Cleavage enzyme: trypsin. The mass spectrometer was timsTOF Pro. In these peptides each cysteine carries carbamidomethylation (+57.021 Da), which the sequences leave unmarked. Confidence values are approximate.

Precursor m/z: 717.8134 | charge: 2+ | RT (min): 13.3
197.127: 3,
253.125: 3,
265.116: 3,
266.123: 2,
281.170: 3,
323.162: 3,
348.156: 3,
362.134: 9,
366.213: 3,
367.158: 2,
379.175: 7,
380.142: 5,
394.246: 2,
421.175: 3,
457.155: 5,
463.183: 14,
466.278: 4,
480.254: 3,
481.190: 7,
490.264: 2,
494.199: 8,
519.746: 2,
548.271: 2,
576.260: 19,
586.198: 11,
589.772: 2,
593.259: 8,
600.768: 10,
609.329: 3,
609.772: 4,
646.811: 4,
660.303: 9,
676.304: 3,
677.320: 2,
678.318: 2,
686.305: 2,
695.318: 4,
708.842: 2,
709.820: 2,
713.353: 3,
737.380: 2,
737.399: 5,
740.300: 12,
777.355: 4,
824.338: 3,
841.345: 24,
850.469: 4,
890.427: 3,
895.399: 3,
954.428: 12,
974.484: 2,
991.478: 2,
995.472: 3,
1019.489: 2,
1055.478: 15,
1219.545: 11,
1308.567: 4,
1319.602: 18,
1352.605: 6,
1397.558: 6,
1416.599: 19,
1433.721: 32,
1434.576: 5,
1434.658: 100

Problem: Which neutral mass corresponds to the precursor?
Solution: Take the m/z, subtract 1.00728, multiply what remains by 2, and you get 1433.612 Da.

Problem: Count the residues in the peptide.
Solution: Peptide length = 12 residues.

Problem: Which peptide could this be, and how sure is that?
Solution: DTYTLTM[+15.9949]VDGM[+15.9949]R (confident, 99%)

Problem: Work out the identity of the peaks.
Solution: 348.156 (internal TM[+15.9949]V), 362.134 (b3-H2O+), 379.175 (y3+), 380.142 (b3+), 421.175 (y7++), 463.183 (b4-H2O+), 481.190 (b4+), 494.199 (y4+), 576.260 (b5-H2O+), 593.259 (y5+), 600.768 (y10-H2O++), 609.772 (y10++), 660.303 (y11++), 676.304 (y6-CH4SO+), 695.318 (b6+), 740.300 (y6+), 824.338 (b7-H2O+), 841.345 (y7+), 890.427 (y8-CH4SO+), 954.428 (y8+), 991.478 (y9-CH4SO+), 1055.478 (y9+)